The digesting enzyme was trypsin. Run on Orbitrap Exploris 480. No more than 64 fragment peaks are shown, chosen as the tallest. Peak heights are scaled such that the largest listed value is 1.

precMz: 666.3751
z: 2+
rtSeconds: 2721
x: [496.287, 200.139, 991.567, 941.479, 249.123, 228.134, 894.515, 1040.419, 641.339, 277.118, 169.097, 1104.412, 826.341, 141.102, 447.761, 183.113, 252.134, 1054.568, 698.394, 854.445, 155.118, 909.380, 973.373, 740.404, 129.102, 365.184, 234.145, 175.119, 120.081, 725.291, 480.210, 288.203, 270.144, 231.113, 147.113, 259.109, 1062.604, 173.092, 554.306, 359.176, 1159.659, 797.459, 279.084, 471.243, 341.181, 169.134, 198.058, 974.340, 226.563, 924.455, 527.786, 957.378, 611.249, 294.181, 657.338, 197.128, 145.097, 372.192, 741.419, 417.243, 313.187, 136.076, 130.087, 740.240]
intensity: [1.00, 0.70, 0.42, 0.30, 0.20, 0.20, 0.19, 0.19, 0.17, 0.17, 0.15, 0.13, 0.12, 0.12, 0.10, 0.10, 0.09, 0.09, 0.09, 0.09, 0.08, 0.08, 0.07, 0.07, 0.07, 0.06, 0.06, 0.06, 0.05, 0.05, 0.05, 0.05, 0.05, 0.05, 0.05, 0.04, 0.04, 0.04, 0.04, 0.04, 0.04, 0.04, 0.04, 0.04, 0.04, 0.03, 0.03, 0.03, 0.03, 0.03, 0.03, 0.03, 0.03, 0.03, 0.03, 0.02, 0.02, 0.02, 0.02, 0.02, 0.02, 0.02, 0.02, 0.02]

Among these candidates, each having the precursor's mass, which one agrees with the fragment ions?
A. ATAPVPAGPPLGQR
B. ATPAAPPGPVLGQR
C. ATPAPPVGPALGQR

Option C: ATPAPPVGPALGQR.

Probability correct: 0.99
Assignments:
* 145.097 = a2
* 173.092 = b2
* 175.119 = y1
* 252.134 = b3-H2O
* 270.144 = b3
* 294.181 = int. PPV
* 313.187 = a4
* 341.181 = b4
* 447.761 = y9++
* 496.287 = y10++
* 698.394 = y7
* 797.459 = y8
* 894.515 = y9
* 991.567 = y10
* 1062.604 = y11
* 1159.659 = y12
Likely interfering peptide: NIMM(+15.99)TNMDMSK (2+), giving y1 147.113, b2 228.134, y2 234.145, b3 359.176, y3 365.184, y4 480.210, y5 611.249, y6 725.291, y7 826.341, y8 973.373, y9 1104.412